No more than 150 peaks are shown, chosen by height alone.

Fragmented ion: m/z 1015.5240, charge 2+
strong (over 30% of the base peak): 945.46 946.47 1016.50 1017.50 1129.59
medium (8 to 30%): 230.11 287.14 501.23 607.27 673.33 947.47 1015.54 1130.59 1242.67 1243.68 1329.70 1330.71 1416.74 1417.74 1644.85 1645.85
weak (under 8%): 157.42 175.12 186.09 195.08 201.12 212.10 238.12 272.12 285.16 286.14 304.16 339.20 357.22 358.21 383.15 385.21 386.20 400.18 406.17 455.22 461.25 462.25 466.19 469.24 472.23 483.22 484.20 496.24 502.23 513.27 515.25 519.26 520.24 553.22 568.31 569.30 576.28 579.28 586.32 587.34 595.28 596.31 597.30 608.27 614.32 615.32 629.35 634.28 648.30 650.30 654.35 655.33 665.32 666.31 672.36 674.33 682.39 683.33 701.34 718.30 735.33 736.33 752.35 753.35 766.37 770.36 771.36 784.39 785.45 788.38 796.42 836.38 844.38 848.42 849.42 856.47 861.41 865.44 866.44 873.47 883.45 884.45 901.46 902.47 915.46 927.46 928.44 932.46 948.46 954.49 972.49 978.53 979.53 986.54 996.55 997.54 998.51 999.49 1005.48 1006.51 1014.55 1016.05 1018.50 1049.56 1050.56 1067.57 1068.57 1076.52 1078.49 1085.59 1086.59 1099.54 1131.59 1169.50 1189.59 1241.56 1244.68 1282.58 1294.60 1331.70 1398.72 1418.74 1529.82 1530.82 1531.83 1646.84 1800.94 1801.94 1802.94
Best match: TQGVDLSSLLAPIQSSEER 0.99
Modified residues: none
Molecular formula: C85H144N24O33
Mass error: +0.3 ppm
Bonds covered: 15 of 18
Residues the ladder does not order: T1-Q2, L10-A11, S16-E17
Fragment ions: 175.12 -> y_1 | 186.09 -> int(QG) | 201.12 -> int(LS) | 212.10 -> b_2-18 | 230.11 -> b_2 | 272.12 -> int(GVD) | 285.16 -> int(QGV) | 287.14 -> b_3 | 304.16 -> y_2 | 339.20 -> int(PIQ) | 358.21 -> a_4 | 386.20 -> b_4 | 400.18 -> int(QGVD) | 483.22 -> b_5-18 | 484.20 -> b_5-17 | 501.23 -> b_5 | 502.23 -> y_4-18 | 513.27 -> int(PIQSS) | 520.24 -> y_4 | 586.32 -> a_6 | 596.31 -> b_6-18 | 607.27 -> y_5 | 608.27 -> y_5 13C | 614.32 -> b_6 | 615.32 -> b_6 13C | 683.33 -> b_7-18 | 718.30 -> y_6-17 | 735.33 -> y_6 | 736.33 -> y_6 13C | 770.36 -> b_8-18 | 771.36 -> b_8-18 13C | 788.38 -> b_8 | 848.42 -> y_7 | 849.42 -> y_7 13C | 873.47 -> a_9 | 883.45 -> b_9-18 | 884.45 -> b_9-18 13C | 901.46 -> b_9 | 902.47 -> b_9 13C | 927.46 -> y_8-18 | 928.44 -> y_8-17 | 945.46 -> y_8 | 946.47 -> y_8 13C | 947.47 -> y_8 13C2 | 996.55 -> b_10-18 | 997.54 -> b_10-18 13C | 1067.57 -> b_11-18 | 1068.57 -> b_11-18 13C | 1085.59 -> b_11 | 1086.59 -> b_11 13C | 1129.59 -> y_10 | 1130.59 -> y_10 13C | 1131.59 -> y_10 13C2 | 1242.67 -> y_11 | 1243.68 -> y_11 13C | 1244.68 -> y_11 13C2 | 1329.70 -> y_12 | 1330.71 -> y_12 13C | 1331.70 -> y_12 13C2 | 1398.72 -> y_13-18 | 1416.74 -> y_13 | 1417.74 -> y_13 13C | 1418.74 -> y_13 13C2 | 1529.82 -> y_14 | 1530.82 -> y_14 13C | 1531.83 -> y_14 13C2 | 1644.85 -> y_15 | 1645.85 -> y_15 13C | 1646.84 -> y_15 13C2 | 1800.94 -> y_17 | 1801.94 -> y_17 13C | 1802.94 -> y_17 13C2

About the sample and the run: Recorded for this sample: organism: Synechococcus; treatment: cyanophage infection. Proteins were digested with trypsin. Note that the data were acquired on Q Exactive with HCD fragmentation.